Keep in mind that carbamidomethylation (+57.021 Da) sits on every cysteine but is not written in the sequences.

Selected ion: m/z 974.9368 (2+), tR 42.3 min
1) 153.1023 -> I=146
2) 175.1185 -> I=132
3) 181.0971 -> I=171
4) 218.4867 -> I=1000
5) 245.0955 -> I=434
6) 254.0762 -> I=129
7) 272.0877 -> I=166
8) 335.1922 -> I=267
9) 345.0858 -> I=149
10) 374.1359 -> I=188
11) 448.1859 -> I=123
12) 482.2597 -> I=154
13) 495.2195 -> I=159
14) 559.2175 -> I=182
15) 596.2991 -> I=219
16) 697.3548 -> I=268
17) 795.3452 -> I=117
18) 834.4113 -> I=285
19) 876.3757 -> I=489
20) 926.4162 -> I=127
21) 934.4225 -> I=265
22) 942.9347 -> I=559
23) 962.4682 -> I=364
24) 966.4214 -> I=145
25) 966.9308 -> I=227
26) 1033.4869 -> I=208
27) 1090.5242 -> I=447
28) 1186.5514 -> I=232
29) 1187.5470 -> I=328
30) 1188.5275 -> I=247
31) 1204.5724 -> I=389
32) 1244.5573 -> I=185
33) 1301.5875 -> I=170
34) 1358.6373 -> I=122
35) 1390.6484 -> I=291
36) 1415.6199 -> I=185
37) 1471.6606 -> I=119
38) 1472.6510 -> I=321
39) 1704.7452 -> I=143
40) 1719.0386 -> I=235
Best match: PM[Oxidation]EGQWNGAGAHTNFSTK (99%)
Mods: oxidation on M2
Chemical formula: C83H121N25O28S
Monoisotopic mass: 1947.8534 Da
Error: +2.9 ppm
Share of listed intensity explained: 55%
Measured neutral mass: 1947.859 Da
Residues the ladder does not order: G4-Q5, G8-A9, G10-A11, S16-K18
Fragment annotation: 335.1922 = y3, 482.2597 = y4, 596.2991 = y5, 697.3548 = y6, 834.4113 = y7, 962.4682 = y9, 1090.5242 = y11, 1204.5724 = y12, 1390.6484 = y13, 926.4162 = y17++, 245.0955 = b2, 374.1359 = b3, 559.2175 = b5, 1186.5514 = y12-H2O, 1187.5470 = y12-NH3, 181.0971 = b2-CH4SO, 495.2195 = b5-CH4SO, 795.3452 = b7-CH4SO, 942.9347 = prec-CH4SO++, 966.4214 = prec-NH3++, 966.9308 = prec-NH3++ isotope

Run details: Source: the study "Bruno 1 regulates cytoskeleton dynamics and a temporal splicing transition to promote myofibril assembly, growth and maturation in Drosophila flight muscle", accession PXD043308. Taxon: Drosophila melanogaster. Experimental condition: material: flight muscle. Protease: trypsin. MS/MS on Q Exactive HF, fragmentation by HCD.